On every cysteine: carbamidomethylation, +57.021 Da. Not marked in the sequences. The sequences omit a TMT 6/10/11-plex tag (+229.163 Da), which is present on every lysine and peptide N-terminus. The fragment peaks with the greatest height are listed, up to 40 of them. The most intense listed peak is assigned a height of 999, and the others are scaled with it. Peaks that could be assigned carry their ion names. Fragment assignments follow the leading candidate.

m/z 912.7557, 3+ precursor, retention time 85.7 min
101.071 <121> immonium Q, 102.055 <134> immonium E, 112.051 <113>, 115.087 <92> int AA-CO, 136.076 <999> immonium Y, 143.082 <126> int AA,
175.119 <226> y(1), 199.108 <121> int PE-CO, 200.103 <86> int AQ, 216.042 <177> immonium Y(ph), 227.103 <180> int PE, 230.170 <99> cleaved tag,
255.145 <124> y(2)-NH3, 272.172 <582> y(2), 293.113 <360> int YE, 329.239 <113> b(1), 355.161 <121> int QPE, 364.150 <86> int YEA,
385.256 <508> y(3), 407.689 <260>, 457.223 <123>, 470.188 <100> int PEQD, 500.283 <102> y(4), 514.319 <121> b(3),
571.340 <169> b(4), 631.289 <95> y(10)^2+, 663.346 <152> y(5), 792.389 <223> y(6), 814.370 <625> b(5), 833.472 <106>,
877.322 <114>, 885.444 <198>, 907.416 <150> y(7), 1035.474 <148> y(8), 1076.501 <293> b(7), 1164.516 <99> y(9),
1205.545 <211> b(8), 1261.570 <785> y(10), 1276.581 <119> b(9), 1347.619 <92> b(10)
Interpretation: VGQGY[Phospho]VYEAAQPEQDEYDIPR
Est. probability: 0.99
PTMs: phosphorylation on Y5
Matched intensity: 89%
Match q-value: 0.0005
Protein match: Breast cancer anti-estrogen resistance protein 1 (BCAR1, P56945)
Location: 218-238
Taxon: Homo sapiens
Measured neutral mass: 2735.245 Da

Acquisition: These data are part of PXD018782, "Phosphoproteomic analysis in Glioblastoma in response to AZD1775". Sample source (organism): Homo sapiens. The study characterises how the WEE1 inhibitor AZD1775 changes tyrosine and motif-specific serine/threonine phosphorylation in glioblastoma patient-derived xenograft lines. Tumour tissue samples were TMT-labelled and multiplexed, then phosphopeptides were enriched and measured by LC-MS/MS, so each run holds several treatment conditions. The sample: strain: patient-derived xenograft line GBM22; material: glioblastoma xenograft tumour tissue; health: glioblastoma; method: TMT6plex labelling. The peptides result from digestion with trypsin. Fragmentation mode: HCD.